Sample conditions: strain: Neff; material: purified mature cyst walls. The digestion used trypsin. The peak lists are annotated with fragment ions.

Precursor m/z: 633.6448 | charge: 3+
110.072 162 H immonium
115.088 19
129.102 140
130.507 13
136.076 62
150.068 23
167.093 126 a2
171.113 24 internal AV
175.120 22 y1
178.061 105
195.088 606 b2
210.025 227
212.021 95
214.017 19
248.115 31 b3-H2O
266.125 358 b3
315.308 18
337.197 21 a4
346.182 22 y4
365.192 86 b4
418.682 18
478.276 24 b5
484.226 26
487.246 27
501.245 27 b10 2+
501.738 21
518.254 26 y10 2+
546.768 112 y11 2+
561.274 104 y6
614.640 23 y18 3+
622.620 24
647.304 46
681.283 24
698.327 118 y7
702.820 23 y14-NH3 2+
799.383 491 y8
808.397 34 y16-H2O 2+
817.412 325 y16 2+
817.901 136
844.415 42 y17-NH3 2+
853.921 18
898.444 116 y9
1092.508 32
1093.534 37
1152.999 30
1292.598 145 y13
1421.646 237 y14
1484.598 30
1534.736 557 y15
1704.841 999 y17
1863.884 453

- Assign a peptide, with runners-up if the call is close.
  GHAVLEAEGHVTHNTGGGR
Posterior probability: 99%